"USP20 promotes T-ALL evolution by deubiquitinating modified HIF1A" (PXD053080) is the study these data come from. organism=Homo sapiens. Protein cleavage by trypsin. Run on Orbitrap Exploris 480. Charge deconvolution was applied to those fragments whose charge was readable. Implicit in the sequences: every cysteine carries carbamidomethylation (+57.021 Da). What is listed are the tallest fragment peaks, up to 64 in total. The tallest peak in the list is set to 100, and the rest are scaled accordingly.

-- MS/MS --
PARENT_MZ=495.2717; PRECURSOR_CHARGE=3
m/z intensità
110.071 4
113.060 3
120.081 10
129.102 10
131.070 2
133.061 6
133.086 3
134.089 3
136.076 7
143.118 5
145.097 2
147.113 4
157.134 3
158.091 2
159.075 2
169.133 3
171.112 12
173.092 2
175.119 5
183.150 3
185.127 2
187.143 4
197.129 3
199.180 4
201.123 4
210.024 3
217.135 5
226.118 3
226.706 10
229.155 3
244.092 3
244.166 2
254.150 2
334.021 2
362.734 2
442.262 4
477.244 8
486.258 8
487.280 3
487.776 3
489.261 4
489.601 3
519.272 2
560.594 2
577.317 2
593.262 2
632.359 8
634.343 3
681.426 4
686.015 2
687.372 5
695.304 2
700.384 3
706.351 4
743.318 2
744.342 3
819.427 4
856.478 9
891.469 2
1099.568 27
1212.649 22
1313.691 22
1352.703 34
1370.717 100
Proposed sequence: IGTLQDRPPSPFR, 99%
Mods: none
Calculated mass: 1482.7943 Da
Precursor mass error: -0.7 ppm
Matched intensity: 64%
Species: Homo sapiens
Stretches of unproven order: P8-F12
Annotated peaks:
- 175.119: y1
- 700.384: y6
- 856.478: y7
- 486.258: y8^2
- 1099.568: y9
- 1212.649: y10
- 1313.691: y11
- 1370.717: y12
- 171.112: b2
- 158.091: y1-NH3
- 477.244: y8-H2O^2
- 1352.703: y12-H2O
- 254.150: b3-H2O
- 143.118: a2
- 244.166: a3
- 489.261: prec-H2O^3
- 489.601: prec-NH3^3
- 159.075: internal GT
- 244.092: internal QD
- 120.081: immonium F